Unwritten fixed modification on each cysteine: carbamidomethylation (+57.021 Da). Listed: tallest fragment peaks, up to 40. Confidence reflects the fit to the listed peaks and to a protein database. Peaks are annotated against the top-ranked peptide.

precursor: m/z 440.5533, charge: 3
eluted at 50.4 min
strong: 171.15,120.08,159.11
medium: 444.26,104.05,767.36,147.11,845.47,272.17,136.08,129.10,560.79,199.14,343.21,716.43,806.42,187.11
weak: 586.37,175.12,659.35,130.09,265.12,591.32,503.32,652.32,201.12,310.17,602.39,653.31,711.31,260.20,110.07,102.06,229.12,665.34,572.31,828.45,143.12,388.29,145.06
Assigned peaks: 175.12 y1 +R, 272.17 y2 +P, 343.21 y3 +A, 444.26 y4 +T, 591.32 y5 +F, 110.07 H immonium, 120.08 F immonium
Potential peptides:
1. GNFHTATFTAPR, probability 0.90
Mods: none
Chemical formula: C59H86N18O17
Precursor mass error: -2.8 ppm
Residues the ladder does not order: G1-T7
Another precursor seems to contribute: VVSGMENVDKIK, 3+, precursor 440.24. Ions: 147.11 y1, 199.14 b2, 260.20 y2, 388.29 y3, 503.32 y4, 716.43 y6, 845.47 y7

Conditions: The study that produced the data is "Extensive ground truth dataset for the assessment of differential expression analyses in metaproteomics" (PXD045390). Protease used: trypsin. The peptide ions were fragmented by HCD; the mass spectrometer was Orbitrap Exploris 480.